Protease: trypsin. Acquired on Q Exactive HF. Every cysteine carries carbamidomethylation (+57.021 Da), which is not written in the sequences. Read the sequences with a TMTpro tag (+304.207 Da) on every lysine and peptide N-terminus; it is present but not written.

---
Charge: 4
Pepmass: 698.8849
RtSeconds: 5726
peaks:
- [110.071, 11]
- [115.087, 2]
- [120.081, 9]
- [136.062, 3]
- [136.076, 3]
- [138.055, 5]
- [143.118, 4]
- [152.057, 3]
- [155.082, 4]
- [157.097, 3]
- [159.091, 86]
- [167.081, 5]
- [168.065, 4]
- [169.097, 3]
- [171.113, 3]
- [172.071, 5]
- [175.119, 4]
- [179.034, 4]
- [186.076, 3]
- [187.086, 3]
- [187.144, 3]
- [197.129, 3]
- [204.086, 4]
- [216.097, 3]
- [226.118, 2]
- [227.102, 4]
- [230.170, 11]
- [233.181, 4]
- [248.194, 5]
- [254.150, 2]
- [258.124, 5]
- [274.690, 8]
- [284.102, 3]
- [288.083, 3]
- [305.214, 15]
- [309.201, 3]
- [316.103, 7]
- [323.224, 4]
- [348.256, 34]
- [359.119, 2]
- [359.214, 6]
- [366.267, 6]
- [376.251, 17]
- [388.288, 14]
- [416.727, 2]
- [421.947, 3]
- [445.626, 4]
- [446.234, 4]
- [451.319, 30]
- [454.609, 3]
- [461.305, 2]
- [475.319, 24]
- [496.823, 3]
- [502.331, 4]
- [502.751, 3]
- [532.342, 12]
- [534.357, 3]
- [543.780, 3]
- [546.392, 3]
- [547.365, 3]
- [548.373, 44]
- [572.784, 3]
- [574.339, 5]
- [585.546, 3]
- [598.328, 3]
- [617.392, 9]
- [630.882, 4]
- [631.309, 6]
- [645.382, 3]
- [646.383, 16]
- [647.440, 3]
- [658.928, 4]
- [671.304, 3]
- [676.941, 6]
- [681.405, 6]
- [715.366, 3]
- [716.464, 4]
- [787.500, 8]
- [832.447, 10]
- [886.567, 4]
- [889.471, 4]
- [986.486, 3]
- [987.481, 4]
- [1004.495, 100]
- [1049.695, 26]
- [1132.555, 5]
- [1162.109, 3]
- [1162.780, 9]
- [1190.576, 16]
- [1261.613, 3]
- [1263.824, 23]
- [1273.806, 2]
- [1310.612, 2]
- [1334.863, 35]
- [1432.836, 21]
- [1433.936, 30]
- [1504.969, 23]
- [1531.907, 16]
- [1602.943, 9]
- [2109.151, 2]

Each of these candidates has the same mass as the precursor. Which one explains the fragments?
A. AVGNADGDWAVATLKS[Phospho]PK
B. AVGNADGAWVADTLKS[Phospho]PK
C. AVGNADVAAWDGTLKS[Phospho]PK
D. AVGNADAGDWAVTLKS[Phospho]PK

Chosen: A (AVGNADGDWAVATLKS[Phospho]PK). Number of matched b and y ions: 20 for A, 14 for B, 13 for C and 15 for D.

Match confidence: 0.99
Peak annotations: 143.12 -> int. AV-CO, 157.10 -> int. VG, 159.09 -> imm W, 171.11 -> int. AV, 172.07 -> int. GN, 258.12 -> int. WA, 274.69 -> y(2)^2, 288.08 -> int. DGD, 305.21 -> tag ion, 309.20 -> y(3)-H3PO4^2, 348.26 -> a(1), 359.12 -> int. ADGD, 376.25 -> b(1), 451.32 -> y(1), 454.61 -> y(6)^3, 475.32 -> b(2), 532.34 -> b(3), 546.39 -> int. LK, 548.37 -> y(2), 574.34 -> y(4)^2, 617.39 -> y(3)-H3PO4, 630.88 -> y(5)^2, 646.38 -> b(4), 647.44 -> int. TLK, 681.41 -> y(6)^2, 715.37 -> y(3), 832.45 -> b(6), 889.47 -> b(7), 986.49 -> b(8)-H2O, 1004.50 -> b(8), 1049.70 -> y(4)-H3PO4, 1162.78 -> y(5)-H3PO4, 1190.58 -> b(9), 1261.61 -> b(10), 1263.82 -> y(6)-H3PO4, 1334.86 -> y(7)-H3PO4, 1432.84 -> y(7), 1433.94 -> y(8)-H3PO4, 1504.97 -> y(9)-H3PO4, 1531.91 -> y(8), 1602.94 -> y(9)